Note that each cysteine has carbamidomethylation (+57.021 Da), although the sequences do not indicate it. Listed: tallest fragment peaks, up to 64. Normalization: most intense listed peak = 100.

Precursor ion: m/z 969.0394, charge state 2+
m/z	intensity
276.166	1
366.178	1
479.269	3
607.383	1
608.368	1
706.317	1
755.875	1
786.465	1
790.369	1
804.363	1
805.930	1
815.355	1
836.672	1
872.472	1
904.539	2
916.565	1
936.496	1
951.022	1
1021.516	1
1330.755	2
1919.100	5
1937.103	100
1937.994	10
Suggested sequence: EHVIKPVIPEKYLDEK (0.60); or other (0.40)
Precursor neutral mass: 1936.064 Da
Explained peaks:
276.166	1	?
366.178	1	b3
479.269	3	b4
607.383	1	?
608.368	1	?
706.317	1	?
755.875	1	?
786.465	1	y13^2
790.369	1	?
804.363	1	?
805.930	1	?
815.355	1	?
836.672	1	?
872.472	1	?
904.539	2	?
916.565	1	b8
936.496	1	?
951.022	1	?
1021.516	1	y8
1330.755	2	?
1919.100	5	?
1937.103	100	?
1937.994	10	?

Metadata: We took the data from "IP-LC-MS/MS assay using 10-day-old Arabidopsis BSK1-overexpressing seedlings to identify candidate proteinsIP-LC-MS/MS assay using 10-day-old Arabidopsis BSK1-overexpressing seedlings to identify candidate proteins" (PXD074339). Organism(s): Arabidopsis thaliana. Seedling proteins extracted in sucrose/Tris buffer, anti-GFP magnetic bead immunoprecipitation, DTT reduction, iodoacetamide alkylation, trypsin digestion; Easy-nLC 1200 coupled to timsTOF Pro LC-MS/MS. The protein sample was treated with trypsin for digestion. MS/MS on timsTOF Pro, fragmentation by CID.